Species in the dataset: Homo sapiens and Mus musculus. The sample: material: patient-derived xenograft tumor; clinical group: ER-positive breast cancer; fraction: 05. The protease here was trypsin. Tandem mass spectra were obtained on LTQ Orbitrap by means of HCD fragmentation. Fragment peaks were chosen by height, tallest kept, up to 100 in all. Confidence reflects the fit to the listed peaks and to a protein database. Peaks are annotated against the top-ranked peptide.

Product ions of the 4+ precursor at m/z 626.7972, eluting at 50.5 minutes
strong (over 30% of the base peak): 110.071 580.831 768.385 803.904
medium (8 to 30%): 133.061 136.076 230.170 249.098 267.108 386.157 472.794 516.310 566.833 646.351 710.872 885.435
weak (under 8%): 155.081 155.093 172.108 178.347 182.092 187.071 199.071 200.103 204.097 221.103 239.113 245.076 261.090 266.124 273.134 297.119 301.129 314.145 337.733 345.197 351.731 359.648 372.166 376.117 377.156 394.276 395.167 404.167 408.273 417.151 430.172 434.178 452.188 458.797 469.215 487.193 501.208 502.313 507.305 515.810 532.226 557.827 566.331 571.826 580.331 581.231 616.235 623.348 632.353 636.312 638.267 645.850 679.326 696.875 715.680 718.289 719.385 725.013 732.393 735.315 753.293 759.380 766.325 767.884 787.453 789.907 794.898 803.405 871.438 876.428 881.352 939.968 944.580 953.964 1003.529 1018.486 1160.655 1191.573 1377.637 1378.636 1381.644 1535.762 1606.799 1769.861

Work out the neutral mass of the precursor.
2503.160 Da, the result of (m/z minus 1.00728) times 4.

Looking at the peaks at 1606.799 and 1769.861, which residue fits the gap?
The interval measures 163.062 and matches tyrosine (Y), residue mass 163.063.

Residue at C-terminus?
Residue: asparagine (N).

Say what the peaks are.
[(110.071, "immonium H"), (133.061, "y1"), (136.076, "immonium Y"), (172.108, "internal QA-CO"), (187.071, "y2-NH3"), (200.103, "internal QA"), (204.097, "y2"), (230.170, "whole tag"), (239.113, "internal HE-CO"), (245.076, "internal ED"), (249.098, "internal HE-H2O"), (261.090, "internal EM"), (266.124, "internal HQ"), (267.108, "internal HE"), (273.134, "internal YH-CO"), (301.129, "internal YH"), (314.145, "y3-H2O"), (345.197, "b1"), (351.731, "b2(2+)"), (359.648, "y6-NH3(2+)"), (372.166, "internal AYH"), (376.117, "internal MED"), (377.156, "internal EHQ-H2O"), (386.157, "internal HEH-H2O"), (395.167, "internal EHQ"), (404.167, "internal HEH"), (408.273, "b3(2+)"), (430.172, "internal YHE"), (452.188, "y4-NH3"), (469.215, "y4"), (472.794, "b4(2+)"), (487.193, "internal DAYH"), (501.208, "internal AYHE"), (507.305, "b5-H2O(2+)"), (516.310, "b5(2+)"), (532.226, "internal HEHQ"), (571.826, "b6-H2O(2+)"), (580.831, "b6(2+)"), (581.231, "y5-NH3"), (636.312, "b12(3+)"), (646.351, "b7(2+)"), (679.326, "b13(3+)"), (710.872, "b8(2+)"), (718.289, "y6-NH3"), (725.013, "b14(3+)"), (735.315, "y6"), (759.380, "b9-H2O(2+)"), (768.385, "b9(2+)"), (794.898, "b10-H2O(2+)"), (803.904, "b10(2+)"), (876.428, "b11-H2O(2+)"), (881.352, "y7-NH3"), (885.435, "b11(2+)"), (944.580, "b4"), (953.964, "b12(2+)"), (1018.486, "b13(2+)"), (1160.655, "b6"), (1535.762, "b9"), (1606.799, "b10"), (1769.861, "b11")]

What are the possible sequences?
[TMT6plex]-DK[TMT6plex]LESEMEDAYHEHQAN, confident

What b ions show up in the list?
b1, b2, b3, b4, b5, b6, b7, b8, b9, b10, b11, b12, b13 and b14.

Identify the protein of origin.
Splicing factor, proline- and glutamine-rich (SFPQ, P23246, Homo sapiens), residues 517 to 533; the same sequence is also encoded elsewhere (other genes: 1).

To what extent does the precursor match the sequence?
Error -3.8 ppm vs. calculated m/z 626.7996.